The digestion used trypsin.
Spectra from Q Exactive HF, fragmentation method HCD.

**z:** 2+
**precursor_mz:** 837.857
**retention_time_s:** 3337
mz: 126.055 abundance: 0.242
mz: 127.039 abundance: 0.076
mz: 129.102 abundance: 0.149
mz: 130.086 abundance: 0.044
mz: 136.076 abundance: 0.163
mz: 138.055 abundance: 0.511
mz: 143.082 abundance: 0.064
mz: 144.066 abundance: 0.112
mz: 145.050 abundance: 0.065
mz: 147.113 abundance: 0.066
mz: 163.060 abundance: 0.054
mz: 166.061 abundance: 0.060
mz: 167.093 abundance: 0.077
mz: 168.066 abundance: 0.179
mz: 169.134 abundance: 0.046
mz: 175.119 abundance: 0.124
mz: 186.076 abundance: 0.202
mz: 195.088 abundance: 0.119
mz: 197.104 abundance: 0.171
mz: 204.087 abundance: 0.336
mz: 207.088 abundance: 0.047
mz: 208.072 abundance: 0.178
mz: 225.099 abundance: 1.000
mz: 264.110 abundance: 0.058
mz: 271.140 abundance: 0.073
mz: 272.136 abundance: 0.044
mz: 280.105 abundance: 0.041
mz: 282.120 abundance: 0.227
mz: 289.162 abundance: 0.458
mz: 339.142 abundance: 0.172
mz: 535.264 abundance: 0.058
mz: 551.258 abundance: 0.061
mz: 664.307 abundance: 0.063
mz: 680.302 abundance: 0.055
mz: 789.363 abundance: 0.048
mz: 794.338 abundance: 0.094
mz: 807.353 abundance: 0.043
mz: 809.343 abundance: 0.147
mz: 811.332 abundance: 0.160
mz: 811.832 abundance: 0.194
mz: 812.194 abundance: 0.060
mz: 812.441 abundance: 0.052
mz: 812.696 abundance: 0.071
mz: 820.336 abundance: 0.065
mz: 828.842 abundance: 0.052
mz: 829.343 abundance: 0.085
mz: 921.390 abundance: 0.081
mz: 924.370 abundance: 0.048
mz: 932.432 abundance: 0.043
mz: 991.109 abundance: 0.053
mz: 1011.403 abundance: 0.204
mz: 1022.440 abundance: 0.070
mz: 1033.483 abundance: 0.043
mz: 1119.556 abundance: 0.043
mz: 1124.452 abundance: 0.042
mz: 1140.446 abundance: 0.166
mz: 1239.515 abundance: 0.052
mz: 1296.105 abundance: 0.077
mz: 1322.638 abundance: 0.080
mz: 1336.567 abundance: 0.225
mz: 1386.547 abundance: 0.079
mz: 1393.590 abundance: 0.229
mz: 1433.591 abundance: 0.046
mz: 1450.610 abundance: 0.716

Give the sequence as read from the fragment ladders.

For precursor m/z 837.857 and charge 2+: neutral mass 1673.699 Da.

Here is the y series, read from the C-terminus and starting from water plus a proton (19.018):
y1 175.119: +156.101 = R
y2 289.162: +114.043 = N
y4 551.258: +262.096 = tentatively D + F, or M + M, order unknown
y5 680.302: +129.044 = E
y6 809.343: +129.041 = E
y7 924.370: +115.027 = D
y8 1011.403: +87.033 = S
y9 1140.446: +129.043 = E
y10 1239.515: +99.069 = V
y11 1336.567: +97.052 = P
y12 1393.590: +57.023 = G
y13 1450.610: +57.020 = G
Beyond the last y ion, up to the whole peptide (MH+): 224.10 = tentatively H + S, order unknown

Reading the b ions from the N-terminus, with a proton (1.007) as the start:
b2 225.099: +224.092 = tentatively H + S, order unknown
b3 282.120: +57.021 = G
b4 339.142: +57.022 = G
b6 535.264: +196.122 = tentatively P + V, order unknown
b7 664.307: +129.043 = E
b 1124.452: +460.145 = a gap, left open
b 1386.547: +262.095 = tentatively D + F, or M + M, order unknown
What is left from the last b ion to MH+ less water: 270.15 = tentatively N + R, order unknown

Reading, N- to C-terminus: (224.092 Da)GGPVESDEE(262.095 Da)NR (unresolved stretches are given as masses).

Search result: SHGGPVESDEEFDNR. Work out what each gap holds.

- SH: calculated 224.091, observed 224.092
- FD: calculated 262.095, observed 262.095
Calculated mass 1673.692 Da; observed 1673.699 Da.

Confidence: confident, 99%
Annotated peaks: 167.093 -> int HG-CO | 175.119 -> y1 | 195.088 -> int HG | 197.104 -> a2 | 207.088 -> b2-H2O | 225.099 -> b2 | 264.110 -> b3-H2O | 272.136 -> y2-NH3 | 282.120 -> b3 | 289.162 -> y2 | 339.142 -> b4 | 535.264 -> b6 | 551.258 -> y4 | 664.307 -> b7 | 680.302 -> y5 | 794.338 -> y14++ | 809.343 -> y6 | 828.842 -> precursor-H2O++ | 829.343 -> precursor-NH3++ | 924.370 -> y7 | 1011.403 -> y8 | 1124.452 -> b11 | 1140.446 -> y9 | 1239.515 -> y10 | 1336.567 -> y11 | 1386.547 -> b13 | 1393.590 -> y12 | 1433.591 -> y13-NH3 | 1450.610 -> y13